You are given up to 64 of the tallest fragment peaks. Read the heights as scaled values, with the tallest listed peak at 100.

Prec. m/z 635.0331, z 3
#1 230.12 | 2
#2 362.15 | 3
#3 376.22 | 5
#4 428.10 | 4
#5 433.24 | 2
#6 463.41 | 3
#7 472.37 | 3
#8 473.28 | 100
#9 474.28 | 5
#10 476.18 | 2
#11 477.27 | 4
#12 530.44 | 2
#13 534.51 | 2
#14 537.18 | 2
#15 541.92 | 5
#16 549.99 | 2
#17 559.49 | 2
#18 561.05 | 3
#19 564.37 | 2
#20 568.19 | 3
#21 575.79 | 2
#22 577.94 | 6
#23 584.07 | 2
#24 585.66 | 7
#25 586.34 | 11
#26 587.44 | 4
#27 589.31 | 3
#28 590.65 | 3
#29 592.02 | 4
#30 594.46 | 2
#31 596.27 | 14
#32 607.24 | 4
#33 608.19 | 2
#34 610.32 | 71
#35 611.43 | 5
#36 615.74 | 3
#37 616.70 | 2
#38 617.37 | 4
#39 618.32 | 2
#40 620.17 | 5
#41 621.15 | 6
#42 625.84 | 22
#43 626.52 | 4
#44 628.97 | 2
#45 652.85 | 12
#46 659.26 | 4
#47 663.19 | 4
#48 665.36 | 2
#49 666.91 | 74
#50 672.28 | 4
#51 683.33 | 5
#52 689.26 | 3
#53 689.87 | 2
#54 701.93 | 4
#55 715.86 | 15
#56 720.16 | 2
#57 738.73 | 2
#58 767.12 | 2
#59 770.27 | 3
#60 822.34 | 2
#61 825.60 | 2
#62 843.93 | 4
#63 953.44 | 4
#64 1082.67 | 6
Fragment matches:
- 473.28: y2
- 666.91: b10-H3PO4²⁺
- 610.32: b9-H3PO4²⁺
- 715.86: b10²⁺
- 586.34: y3
- 1082.67: b8-H3PO4
- 474.28: y2 13C
- 376.22: y1
- 541.92: b8-H3PO4²⁺
- 659.26: b9²⁺
- 587.44: y3 13C
- 672.28: b4
Top candidate: [TMT6plex]-VVPFIS[Phospho]VEHIPK[TMT6plex]
How sure: 0.99
Close rivals: nothing close
Modifications: a TMT 6/10/11-plex tag on the N-terminus, phosphorylation on S6 and a TMT 6/10/11-plex tag on K12
Elemental formula: C82[13C]8H146N17[15N]2O23P
Precursor error: -0.6 ppm
Backbone bonds with an ion: 4 of 11
Measured neutral mass: 1902.077 Da
Order not shown by the fragments: V1-F4, I5-H9

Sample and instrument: Species sampled: Homo sapiens. The sample: material: liver biopsy; clinical group: chronic hepatitis C virus infection; treatment: before and after direct-acting antiviral therapy mixed in TMT plex. The mass spectrometer used for acquisition was Orbitrap Fusion. Low-resolution MS/MS; allow 0.5 m/z on fragment masses.